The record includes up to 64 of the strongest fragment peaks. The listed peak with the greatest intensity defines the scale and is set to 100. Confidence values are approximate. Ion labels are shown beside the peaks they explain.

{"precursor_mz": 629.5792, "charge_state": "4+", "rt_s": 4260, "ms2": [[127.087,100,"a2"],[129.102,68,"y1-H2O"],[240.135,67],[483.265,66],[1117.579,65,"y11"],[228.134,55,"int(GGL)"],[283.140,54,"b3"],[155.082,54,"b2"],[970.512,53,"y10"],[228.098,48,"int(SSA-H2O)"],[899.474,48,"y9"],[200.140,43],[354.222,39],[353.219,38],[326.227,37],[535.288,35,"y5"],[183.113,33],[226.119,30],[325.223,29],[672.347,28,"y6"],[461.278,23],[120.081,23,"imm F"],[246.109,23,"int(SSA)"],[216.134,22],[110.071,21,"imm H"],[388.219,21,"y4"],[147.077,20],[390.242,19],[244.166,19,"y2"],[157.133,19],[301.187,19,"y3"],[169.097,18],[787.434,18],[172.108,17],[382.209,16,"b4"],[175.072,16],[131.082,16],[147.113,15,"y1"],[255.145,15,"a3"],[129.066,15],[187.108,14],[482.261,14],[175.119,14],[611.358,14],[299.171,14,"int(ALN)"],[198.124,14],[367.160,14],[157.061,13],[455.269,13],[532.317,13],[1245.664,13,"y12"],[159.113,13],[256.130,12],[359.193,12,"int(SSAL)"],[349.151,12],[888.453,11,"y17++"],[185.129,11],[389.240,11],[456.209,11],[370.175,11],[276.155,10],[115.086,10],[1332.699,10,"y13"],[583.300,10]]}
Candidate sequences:
- GPQVSSALNLDTSKFAGGLHFSGPK | firm, 99%
PTMs: none; Molecular formula: C112H175N31O35; Monoisotopic mass: 2514.2867 Da; Error: +0.4 ppm; Share of listed intensity explained: 51%; Bond coverage: 15 of 24; Source protein: Neuroblast differentiation-associated protein AHNAK (AHNAK, Q09666); Protein positions: 5599-5623

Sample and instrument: The sample originates from Homo sapiens. Experimental condition: clinical group: histologically normal; time: adult; material: rectum; extract: basic reversed-phase peptide fractionation; method: basic reversed-phase fractionation, LTQ Orbitrap Elite; fraction: 01. Digestion was done with trypsin. The data were collected using HCD fragmentation.